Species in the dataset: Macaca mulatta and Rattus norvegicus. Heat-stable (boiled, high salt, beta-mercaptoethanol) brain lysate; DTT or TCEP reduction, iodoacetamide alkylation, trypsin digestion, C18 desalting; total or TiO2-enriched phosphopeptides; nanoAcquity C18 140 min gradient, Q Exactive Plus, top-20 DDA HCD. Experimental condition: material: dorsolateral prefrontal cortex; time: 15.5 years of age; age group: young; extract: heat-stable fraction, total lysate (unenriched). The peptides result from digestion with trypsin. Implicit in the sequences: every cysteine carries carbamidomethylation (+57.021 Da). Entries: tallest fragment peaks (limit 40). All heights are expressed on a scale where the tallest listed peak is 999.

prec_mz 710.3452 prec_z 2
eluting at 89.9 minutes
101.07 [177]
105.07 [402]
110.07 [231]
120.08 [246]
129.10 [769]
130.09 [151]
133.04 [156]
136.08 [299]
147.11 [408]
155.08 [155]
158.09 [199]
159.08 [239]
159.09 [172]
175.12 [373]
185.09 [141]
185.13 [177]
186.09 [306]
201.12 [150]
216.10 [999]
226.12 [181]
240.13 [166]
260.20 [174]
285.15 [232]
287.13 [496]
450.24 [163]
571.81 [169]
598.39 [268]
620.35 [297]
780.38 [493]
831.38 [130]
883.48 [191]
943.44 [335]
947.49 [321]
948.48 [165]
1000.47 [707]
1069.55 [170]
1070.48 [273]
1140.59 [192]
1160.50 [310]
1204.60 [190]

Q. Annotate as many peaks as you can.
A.
147.11 y1
260.20 y2
598.39 y5
947.49 y8
1204.60 y10
216.10 b2
287.13 b3
1160.50 b10
129.10 y1-H2O
130.09 y1-NH3
101.07 imm(Q)
159.09 imm(W)

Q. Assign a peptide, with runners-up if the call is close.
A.
1. SQAWSDM[Oxidation]PQIIK	0.90

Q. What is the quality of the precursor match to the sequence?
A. -7.4 ppm, based on a calculated m/z of 710.3505.

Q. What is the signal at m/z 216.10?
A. The signal at m/z 216.10 is annotated b2: the first 2 residues (SQ), charge 1+.

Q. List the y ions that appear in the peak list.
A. y1, y2, y5, y8 and y10.